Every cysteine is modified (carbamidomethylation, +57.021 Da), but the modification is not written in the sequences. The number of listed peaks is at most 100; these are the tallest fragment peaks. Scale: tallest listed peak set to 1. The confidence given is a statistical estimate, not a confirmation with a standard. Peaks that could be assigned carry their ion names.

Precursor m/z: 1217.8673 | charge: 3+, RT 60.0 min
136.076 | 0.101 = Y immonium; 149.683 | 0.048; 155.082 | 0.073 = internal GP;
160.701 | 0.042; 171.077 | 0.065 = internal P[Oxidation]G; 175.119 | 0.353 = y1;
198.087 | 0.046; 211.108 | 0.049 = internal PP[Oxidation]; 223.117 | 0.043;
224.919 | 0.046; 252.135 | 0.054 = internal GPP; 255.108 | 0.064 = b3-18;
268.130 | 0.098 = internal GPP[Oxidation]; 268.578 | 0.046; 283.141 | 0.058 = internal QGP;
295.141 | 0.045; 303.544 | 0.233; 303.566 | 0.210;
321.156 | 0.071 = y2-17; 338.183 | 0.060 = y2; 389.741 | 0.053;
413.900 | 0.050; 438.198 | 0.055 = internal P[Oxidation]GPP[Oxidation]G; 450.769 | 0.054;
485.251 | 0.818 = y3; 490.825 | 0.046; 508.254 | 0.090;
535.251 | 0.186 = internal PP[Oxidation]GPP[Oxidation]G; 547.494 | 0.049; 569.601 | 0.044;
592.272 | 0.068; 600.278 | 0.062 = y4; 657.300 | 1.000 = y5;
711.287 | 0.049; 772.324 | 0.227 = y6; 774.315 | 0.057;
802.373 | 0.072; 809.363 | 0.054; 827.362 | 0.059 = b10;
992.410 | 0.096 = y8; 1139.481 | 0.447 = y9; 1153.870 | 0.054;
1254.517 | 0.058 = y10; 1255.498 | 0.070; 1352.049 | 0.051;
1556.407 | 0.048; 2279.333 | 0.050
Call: GSQGSQGPAGPP[Oxidation]GPP[Oxidation]GPP[Oxidation]GPPGPSGGGYDFGYDGDFYR
Match probability: 0.05
Lower-ranked matches: GSQGSQGPAGPP[Oxidation]GPP[Oxidation]GPPGPP[Oxidation]GPSGGGYDFGYDGDFYR (confidence 0.05); GSQGSQGPAGPP[Oxidation]GPPGPP[Oxidation]GPP[Oxidation]GPSGGGYDFGYDGDFYR (confidence 0.05); GSQGSQGPAGPPGPP[Oxidation]GPP[Oxidation]GPP[Oxidation]GPSGGGYDFGYDGDFYR (confidence 0.05)
Same sequence; the site is what is uncertain.
Precursor neutral mass: 3650.580 Da

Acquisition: The sample originates from Equus caballus. Sample details: material: dentin. The proteins underwent trypsin digestion. Analysis was carried out on Q Exactive HF.